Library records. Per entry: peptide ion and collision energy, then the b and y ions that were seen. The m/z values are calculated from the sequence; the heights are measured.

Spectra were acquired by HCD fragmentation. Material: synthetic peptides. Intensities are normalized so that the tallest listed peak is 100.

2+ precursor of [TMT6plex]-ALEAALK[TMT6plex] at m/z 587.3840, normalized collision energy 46
301.21 100 b1
376.28 64 y1
414.29 40 b2
489.36 31 y2
543.33 85 b3
560.40 19 y3
614.37 59 b4
631.43 21 y4
685.41 38 b5
760.48 10 y5
798.49 8 b6
873.56 5 y6

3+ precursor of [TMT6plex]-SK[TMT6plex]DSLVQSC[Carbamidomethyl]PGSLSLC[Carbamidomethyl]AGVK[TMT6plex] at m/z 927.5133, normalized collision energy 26
376.28 38 y1
395.25 31 b3(2+)
475.34 6 y2
495.31 6 b5(2+)
532.37 38 y3
544.84 25 b6(2+)
603.40 25 y4
608.87 38 b7(2+)
652.38 25 b8(2+)
659.37 69 y11(2+)
732.40 100 b9(2+)
739.39 12 y12(2+)
763.43 56 y5
809.44 19 b11(2+)
852.95 38 b12(2+)
876.52 31 y6
909.50 50 b13(2+)
953.01 31 y16(2+)
963.55 56 y7
989.60 6 b5
1009.55 19 b15(2+)
1076.63 19 y8
1088.67 12 b6
1089.57 19 b16(2+)
1125.09 12 b17(2+)
1153.60 12 b18(2+)
1163.67 6 y9
1203.13 6 b19(2+)
1216.73 12 b7
1220.69 12 y10
1303.76 6 b8
1317.74 56 y11
1463.79 19 b9
1564.80 6 y13

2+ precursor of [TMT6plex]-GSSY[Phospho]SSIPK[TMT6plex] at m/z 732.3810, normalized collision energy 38
287.19 10 b1
374.22 7 b2
376.28 10 y1
461.26 5 b3
473.33 100 y2
586.41 5 y3
673.44 3 y4
704.29 3 b4
760.48 4 y5
791.32 4 b5
878.35 12 b6
991.43 16 b7
1003.51 1 y6
1090.54 1 y7
1177.57 1 y8

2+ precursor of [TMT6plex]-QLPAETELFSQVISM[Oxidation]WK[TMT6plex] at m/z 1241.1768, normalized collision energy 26
358.23 44 b1
376.28 22 y1
471.31 100 b2
562.36 11 y2
768.45 22 b5
796.42 22 y4
909.51 11 y5
998.54 11 b7
1111.62 22 b8
1223.67 11 y8
1258.69 11 b9

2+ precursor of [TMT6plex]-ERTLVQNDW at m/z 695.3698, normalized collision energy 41
205.10 53 y1
320.12 26 y2
359.21 50 b1
365.23 37 b4(2+)
414.76 34 b5(2+)
478.79 50 b6(2+)
515.31 13 b2
535.81 53 b7(2+)
593.32 100 b8(2+)
616.36 16 b3
729.45 55 b4
828.51 63 b5
956.57 47 b6
1031.53 37 y8
1070.62 21 b7
1185.64 29 b8